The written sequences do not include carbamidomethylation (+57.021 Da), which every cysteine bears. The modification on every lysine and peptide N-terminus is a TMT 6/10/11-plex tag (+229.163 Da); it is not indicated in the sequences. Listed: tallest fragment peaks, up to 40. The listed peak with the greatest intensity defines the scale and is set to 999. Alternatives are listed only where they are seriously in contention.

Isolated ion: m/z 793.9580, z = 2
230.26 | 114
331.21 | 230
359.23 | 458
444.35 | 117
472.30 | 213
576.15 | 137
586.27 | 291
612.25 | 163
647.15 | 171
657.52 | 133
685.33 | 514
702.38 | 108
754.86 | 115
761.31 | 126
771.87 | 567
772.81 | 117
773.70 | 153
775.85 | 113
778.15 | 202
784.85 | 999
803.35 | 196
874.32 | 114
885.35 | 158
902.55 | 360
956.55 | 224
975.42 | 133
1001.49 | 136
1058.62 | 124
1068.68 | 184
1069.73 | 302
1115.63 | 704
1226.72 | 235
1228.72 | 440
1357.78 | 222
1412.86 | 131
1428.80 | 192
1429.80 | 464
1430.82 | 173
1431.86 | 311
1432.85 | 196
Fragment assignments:
ion	m/z
y6	702.38
y7	803.35
y8	902.55
y9	1001.49
y10	1058.62
y11	1115.63
y12	1228.72
b1	359.23
b2	472.30
b4	586.27
b5	685.33
b8	956.55
b9	1069.73
b12	1412.86
a1	331.21
a2	444.35
a5	657.52
b7 or y8-NH3	885.35
precursor-H2O^2	784.85
Peptide: EIGGVVTAITNQR
Probability: 0.99
Modifications: only the fixed ones
Molecular formula: C65[13C]4H120N19[15N]O22
Theoretical neutral mass: 1585.8991 Da
Precursor mass error: +1.5 ppm
Intensity explained: 58%
Cleavages seen: 10 of 12
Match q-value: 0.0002
Species: Paratrimastix pyriformis
Precursor neutral mass: 1585.901 Da

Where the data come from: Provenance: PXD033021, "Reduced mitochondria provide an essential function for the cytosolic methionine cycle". The sample was obtained from Paratrimastix pyriformis. Proteins were digested with trypsin. Mass spectrometer Orbitrap Fusion, fragmentation CID. Fragment m/z values are accurate only to about 0.5.